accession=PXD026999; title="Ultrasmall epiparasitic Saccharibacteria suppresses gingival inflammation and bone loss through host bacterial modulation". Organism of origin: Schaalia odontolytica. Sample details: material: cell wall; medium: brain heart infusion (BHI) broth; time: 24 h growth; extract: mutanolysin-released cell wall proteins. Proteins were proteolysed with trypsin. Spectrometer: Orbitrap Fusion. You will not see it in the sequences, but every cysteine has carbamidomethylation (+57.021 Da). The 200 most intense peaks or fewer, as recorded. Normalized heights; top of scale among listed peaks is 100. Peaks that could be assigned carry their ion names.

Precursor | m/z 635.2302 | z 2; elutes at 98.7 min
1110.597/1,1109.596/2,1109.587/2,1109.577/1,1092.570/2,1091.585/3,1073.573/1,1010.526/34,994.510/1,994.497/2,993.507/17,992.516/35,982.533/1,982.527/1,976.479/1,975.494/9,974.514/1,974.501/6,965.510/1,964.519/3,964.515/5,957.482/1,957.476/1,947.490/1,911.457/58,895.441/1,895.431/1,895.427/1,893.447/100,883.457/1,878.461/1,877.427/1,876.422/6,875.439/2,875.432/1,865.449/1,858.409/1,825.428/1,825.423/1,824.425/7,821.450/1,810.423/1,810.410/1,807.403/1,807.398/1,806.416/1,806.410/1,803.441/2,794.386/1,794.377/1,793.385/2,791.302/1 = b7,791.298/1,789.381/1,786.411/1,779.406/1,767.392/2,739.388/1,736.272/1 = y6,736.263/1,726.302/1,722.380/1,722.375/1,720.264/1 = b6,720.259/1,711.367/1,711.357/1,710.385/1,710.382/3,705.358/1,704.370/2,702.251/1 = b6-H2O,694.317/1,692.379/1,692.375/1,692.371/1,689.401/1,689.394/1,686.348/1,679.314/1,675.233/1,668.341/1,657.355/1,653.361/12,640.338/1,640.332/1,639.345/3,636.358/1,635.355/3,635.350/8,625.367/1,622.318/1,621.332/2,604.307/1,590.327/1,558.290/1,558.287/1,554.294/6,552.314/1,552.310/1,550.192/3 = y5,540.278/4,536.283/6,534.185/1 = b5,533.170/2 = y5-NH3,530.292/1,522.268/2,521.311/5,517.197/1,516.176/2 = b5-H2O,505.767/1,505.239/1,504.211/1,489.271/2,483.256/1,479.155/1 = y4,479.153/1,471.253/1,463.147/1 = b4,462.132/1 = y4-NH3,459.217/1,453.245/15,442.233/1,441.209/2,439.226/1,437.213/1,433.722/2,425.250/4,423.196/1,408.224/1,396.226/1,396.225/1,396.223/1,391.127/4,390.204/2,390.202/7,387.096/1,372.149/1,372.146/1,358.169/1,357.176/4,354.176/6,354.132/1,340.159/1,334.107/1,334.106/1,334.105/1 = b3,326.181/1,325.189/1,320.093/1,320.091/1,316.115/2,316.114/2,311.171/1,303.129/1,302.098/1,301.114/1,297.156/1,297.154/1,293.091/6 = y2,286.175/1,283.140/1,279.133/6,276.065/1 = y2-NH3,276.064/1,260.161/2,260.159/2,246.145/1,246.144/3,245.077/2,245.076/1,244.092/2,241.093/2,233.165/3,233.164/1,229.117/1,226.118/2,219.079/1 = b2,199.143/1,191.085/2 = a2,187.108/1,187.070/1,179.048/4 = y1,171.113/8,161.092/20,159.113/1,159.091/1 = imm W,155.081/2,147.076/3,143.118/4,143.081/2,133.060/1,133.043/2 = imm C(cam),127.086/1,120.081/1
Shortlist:
1. SMDEAWAGENC, probability 80%
Neutral mass: 1268.446 Da